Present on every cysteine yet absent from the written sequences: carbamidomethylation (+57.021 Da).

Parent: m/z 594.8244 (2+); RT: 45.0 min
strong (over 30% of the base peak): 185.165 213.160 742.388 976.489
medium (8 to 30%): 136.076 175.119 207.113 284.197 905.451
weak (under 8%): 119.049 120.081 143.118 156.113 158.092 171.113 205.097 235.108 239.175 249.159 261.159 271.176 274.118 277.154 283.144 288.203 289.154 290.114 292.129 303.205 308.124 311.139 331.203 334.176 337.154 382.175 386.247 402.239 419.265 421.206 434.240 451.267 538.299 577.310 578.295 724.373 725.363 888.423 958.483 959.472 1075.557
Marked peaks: y1 +R at 175.119; y2 +L at 288.203; y3 +Y at 451.267; y4 +S at 538.299; y6 +FG at 742.388; y7 +Y at 905.451; y8 +A at 976.489; y9 +V at 1075.557; b2 +IV at 213.160; b3 +A at 284.197; y1-NH3 at 158.092; y2-NH3 at 271.176; y3-NH3 at 434.240; y5-H2O at 577.310; y5-NH3 at 578.295; y6-H2O at 724.373; y6-NH3 at 725.363; y7-NH3 at 888.423; y8-H2O at 958.483; a2 at 185.165; internal VA-CO at 143.118; internal VA at 171.113; internal FG at 205.097; internal AY-CO at 207.113; internal AY at 235.108; internal YL-CO at 249.159; internal FGS-H2O at 274.118; internal YL at 277.154; internal YF-CO at 283.144; internal GSY-H2O at 290.114; internal FGS at 292.129; internal GSY at 308.124; internal YF at 311.139; internal VAY at 334.176; internal AYF at 382.175; internal GSYL at 421.206; immonium F at 120.081; immonium Y at 136.076
Sequence: IVAYFGSYLR, 99%
Chemical formula: C58H85N13O14; Precursor error: +0.3 ppm; From protein: Mitogen-activated protein kinase kinase kinase kinase 3 (MAP4K3, Q8IVH8); Residues: 73-82; Order taken from the database: F5-G6

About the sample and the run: Sample source (organism): Homo sapiens. Fragment ions were generated by HCD.